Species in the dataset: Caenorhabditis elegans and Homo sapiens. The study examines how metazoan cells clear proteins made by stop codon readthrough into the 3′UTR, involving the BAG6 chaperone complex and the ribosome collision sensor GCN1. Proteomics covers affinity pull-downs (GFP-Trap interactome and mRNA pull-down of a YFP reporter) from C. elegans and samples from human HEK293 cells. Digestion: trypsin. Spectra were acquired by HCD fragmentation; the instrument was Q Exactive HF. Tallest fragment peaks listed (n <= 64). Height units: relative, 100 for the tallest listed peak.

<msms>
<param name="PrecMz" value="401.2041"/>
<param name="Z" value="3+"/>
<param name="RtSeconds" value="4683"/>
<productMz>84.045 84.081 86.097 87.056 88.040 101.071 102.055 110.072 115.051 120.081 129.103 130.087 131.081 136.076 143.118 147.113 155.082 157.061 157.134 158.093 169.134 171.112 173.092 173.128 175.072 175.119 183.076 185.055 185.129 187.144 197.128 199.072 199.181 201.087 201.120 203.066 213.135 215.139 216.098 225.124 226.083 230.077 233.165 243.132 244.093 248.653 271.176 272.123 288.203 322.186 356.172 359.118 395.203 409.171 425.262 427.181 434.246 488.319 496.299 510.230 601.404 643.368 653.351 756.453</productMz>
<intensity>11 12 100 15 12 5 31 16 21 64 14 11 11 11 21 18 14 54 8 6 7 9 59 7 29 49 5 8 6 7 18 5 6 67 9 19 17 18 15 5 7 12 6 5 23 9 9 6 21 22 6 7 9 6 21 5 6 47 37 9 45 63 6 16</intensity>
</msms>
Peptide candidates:
1) SDNEIFAHLR: 0.99
Chemical formula: C52H80N16O17; Calculated mass: 1200.5887 Da; Precursor mass error: +1.4 ppm; Bonds covered: 7 of 9; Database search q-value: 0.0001; From protein: Uncharacterized protein mtre-1 (mtre-1, Q09347); Position in protein: 143-152; Residues the ladder does not order: S1-D2, N3-E4
Assignments: 84.045 immonium E-H2O, 86.097 immonium L/I, 87.056 immonium N, 88.040 immonium D, 102.055 immonium E, 110.072 immonium H, 120.081 immonium F, 158.093 y1-NH3, 175.072 a2, 175.119 y1, 185.055 b2-H2O, 203.066 b2, 213.135 y3^2, 215.139 internal-EI-CO, 216.098 internal-NE-CO, 225.124 internal-EI-H2O, 226.083 internal-NE-H2O, 230.077 internal-DN, 243.132 internal-EI, 244.093 internal-NE, 248.653 y4^2, 271.176 y2-NH3, 288.203 y2, 322.186 y5^2, 356.172 internal-FAH, 359.118 internal-DNE, 395.203 precursor-H2O^3, 425.262 y3, 434.246 y7-H2O^2, 496.299 y4, 643.368 y5, 756.453 y6